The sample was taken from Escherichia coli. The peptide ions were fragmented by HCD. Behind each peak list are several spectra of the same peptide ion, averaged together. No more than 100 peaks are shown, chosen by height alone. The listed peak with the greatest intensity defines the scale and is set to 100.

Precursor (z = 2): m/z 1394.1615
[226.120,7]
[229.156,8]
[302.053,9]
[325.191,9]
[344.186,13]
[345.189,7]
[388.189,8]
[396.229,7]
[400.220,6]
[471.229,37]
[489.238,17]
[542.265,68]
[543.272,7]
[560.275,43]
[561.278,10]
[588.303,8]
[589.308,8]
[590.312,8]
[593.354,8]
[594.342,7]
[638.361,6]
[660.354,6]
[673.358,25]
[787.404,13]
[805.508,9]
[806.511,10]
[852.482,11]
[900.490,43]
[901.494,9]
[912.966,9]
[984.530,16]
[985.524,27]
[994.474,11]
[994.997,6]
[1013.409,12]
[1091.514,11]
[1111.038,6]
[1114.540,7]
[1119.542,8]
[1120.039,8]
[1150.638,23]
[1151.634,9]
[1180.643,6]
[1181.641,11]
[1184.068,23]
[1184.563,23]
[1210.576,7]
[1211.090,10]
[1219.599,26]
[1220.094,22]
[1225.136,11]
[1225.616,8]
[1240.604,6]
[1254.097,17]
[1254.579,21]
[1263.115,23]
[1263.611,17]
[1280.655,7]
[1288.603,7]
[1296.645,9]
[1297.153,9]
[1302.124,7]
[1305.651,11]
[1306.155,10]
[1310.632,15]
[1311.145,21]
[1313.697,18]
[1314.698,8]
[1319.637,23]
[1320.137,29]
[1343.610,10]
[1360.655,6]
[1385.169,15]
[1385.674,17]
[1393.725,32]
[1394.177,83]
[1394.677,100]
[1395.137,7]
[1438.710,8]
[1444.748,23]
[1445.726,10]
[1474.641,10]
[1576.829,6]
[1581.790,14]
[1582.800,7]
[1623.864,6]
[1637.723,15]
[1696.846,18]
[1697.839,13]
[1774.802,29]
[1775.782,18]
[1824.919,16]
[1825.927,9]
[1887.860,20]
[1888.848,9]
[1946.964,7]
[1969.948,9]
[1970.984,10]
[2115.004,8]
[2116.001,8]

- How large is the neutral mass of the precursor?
  Computed: 2786.308 Da. Method: (m/z − 1.00728) × 2.

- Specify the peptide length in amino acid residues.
  A total of 23 residues.

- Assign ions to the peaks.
  prec++ 13C: 1394.677
prec++: 1394.177
b5-H2O+: 542.265
b8+: 900.490
b5+: 560.275
b4-H2O+: 471.229
y14+: 1774.802
b22++ 13C: 1320.137
b20++: 1219.599
b6+: 673.358
b19++ 13C: 1184.563
b12+: 1444.748
b19++: 1184.068
b10+: 1150.638
b21++: 1263.115
b22++: 1319.637
b20++ 13C: 1220.094
b21-NH3++: 1254.579
b22-H2O++ 13C: 1311.145
y15+: 1887.860
b14+: 1696.846
b11+: 1313.697
y14+ 13C: 1775.782
b21-H2O++: 1254.097
b4+: 489.238
b21++ 13C: 1263.611
prec-H2O++ 13C: 1385.674
b15+: 1824.919
prec-H2O++: 1385.169
y13+: 1637.723
b22-H2O++: 1310.632
b13+: 1581.790
b7+: 787.404
b14+ 13C: 1697.839
y9+: 1091.514
y12+: 1474.641
b5+ 13C: 561.278
y11+: 1343.610
b16-NH3+: 1970.984
b20-H2O++ 13C: 1211.090
b10+ 13C: 1151.634
b16-H2O+: 1969.948
y15+ 13C: 1888.848
b15+ 13C: 1825.927
b8+ 13C: 901.494
b15++: 912.966
y17+ 13C: 2116.001
b18++: 1119.542
b18++ 13C: 1120.039
b11+ 13C: 1314.698
y17+: 2115.004
b3+: 388.189
b13+ 13C: 1582.800
b5-H2O+ 13C: 543.272
y18++: 1114.540
b20-H2O++: 1210.576
TALN internal: 400.220

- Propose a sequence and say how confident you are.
  Q[-17.0265]YITALNIIHYMHDKYSYEASLM, very high